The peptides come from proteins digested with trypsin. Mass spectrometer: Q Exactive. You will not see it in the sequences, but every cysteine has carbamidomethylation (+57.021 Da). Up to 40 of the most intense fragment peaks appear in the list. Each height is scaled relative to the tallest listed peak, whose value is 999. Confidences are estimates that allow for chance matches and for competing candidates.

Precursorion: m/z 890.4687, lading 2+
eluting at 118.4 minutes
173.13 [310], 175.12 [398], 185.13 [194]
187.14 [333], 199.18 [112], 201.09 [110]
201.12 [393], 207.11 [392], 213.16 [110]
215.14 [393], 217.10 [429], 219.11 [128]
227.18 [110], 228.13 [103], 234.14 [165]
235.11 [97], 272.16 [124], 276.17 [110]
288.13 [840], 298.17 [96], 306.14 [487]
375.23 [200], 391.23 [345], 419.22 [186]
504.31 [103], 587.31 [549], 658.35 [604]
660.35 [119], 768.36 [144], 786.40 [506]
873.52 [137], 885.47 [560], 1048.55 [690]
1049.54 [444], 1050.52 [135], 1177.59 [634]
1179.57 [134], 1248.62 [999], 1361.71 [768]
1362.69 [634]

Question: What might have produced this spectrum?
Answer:
1. FSAILAEYVQAPDVTR, probability 0.99

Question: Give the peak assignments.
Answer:
- 173.13: int(VT-CO)
- 175.12: y1
- 185.13: int(AI)
- 199.18: int(IL-CO)
- 201.09: int(AE)
- 201.12: int(VT)
- 207.11: a2
- 217.10: b2-H2O
- 227.18: int(IL)
- 228.13: int(VQ)
- 235.11: b2
- 272.16: int(SAI)
- 276.17: y2
- 288.13: b3-H2O
- 306.14: b3
- 375.23: y3
- 391.23: a4
- 419.22: b4
- 587.31: y5
- 658.35: y6
- 786.40: y7
- 885.47: y8
- 1048.55: y9
- 1177.59: y10
- 1248.62: y11
- 1361.71: y12

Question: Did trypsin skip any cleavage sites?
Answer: There are none.

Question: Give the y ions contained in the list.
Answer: y1, y2, y3, y5, y6, y7, y8, y9, y10, y11 and y12.

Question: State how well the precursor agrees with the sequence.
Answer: The error is +1.4 ppm, given a calculated m/z of 890.4674.

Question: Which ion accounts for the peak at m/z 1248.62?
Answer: Ion: y11. m/z: 1248.62. Corresponds to the last 11 residues (AEYVQAPDVTR), charge 1+.